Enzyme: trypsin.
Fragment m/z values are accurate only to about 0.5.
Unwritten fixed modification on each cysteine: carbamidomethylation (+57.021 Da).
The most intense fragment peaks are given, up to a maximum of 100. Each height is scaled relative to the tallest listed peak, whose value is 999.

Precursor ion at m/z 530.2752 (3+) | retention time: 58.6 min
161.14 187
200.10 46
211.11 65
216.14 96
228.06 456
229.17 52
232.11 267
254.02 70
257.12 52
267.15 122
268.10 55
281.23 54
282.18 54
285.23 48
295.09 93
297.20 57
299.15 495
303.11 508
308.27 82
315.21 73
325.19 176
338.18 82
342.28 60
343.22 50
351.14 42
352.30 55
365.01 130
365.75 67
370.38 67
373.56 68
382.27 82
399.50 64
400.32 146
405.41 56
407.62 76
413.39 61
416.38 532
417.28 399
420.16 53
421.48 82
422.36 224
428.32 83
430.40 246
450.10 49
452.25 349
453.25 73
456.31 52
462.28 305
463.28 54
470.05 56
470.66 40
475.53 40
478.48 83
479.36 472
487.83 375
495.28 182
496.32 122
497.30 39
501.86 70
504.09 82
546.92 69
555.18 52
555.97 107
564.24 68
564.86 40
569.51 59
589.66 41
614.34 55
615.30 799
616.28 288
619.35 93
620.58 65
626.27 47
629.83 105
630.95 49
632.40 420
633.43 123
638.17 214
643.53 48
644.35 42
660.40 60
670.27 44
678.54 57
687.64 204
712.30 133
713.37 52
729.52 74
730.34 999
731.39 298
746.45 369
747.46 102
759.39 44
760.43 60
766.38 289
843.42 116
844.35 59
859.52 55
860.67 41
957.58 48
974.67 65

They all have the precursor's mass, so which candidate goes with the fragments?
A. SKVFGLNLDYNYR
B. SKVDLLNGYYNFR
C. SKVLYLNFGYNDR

Candidate A, SKVFGLNLDYNYR. Match counts for b and y ions: 26 for A, 7 for B and 6 for C.

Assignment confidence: 0.99
Peak identities: 338.18 -> y2, 452.25 -> y3, 615.30 -> y4, 730.34 -> y5, 843.42 -> y6, 422.36 -> y6^2, 479.36 -> y7^2, 638.17 -> y10^2, 687.64 -> y11^2, 216.14 -> b2, 315.21 -> b3, 462.28 -> b4, 632.40 -> b6, 746.45 -> b7, 859.52 -> b8, 430.40 -> b8^2, 974.67 -> b9, 487.83 -> b9^2, 712.30 -> y5-H2O, 297.20 -> b3-H2O, 614.34 -> b6-H2O, 453.25 -> y3 M+1, 463.28 -> b4 M+1, 616.28 -> y4 M+1, 633.43 -> b6 M+1, 731.39 -> y5 M+1, 747.46 -> b7 M+1, 844.35 -> y6 M+1